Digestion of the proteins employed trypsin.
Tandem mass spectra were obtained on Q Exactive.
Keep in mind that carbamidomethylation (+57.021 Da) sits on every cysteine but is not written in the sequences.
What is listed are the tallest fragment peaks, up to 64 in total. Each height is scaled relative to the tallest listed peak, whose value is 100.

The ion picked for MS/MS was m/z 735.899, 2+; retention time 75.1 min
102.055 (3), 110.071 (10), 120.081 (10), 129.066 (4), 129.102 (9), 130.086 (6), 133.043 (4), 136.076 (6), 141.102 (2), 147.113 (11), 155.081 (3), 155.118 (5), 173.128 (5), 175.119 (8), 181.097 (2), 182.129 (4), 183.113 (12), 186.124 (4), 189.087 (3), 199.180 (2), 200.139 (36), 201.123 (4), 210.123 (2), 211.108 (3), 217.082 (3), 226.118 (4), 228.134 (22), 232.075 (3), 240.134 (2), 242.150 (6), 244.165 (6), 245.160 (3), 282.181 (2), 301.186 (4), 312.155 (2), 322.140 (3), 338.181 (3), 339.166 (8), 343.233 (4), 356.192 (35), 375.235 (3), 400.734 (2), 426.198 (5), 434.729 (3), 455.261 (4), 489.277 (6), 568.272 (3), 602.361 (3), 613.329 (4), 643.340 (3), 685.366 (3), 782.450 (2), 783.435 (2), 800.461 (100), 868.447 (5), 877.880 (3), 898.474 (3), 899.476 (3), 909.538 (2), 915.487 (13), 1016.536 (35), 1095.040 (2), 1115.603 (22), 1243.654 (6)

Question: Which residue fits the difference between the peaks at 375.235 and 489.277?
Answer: Gap 114.042: asparagine (N), residue mass 114.043.

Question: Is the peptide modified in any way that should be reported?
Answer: Modifications to report: none.

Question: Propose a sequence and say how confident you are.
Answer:
#1 NLQVTDPTINSLR, 99%

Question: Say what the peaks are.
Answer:
VT-CO internal: 173.128
y1+: 175.119
VT-H2O internal: 183.113
TD-CO internal: 189.087
a2+: 200.139
VT internal: 201.123
b2-H2O+: 210.123
b2-NH3+: 211.108
TD internal: 217.082
b2+: 228.134
LQ internal: 242.150
b3-H2O+: 338.181
b3-NH3+: 339.166
b3+: 356.192
y3+: 375.235
y7++: 400.734
b4+: 455.261
y4+: 489.277
y5+: 602.361
y11-H2O++: 613.329
y7-H2O+: 782.450
y7-NH3+: 783.435
y7+: 800.461
y8+: 915.487
y9+: 1016.536
y10+: 1115.603
y11+: 1243.654

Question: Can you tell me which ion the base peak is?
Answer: At m/z 800.461: y7+, corresponding to the last 7 residues (PTINSLR), charge 1+.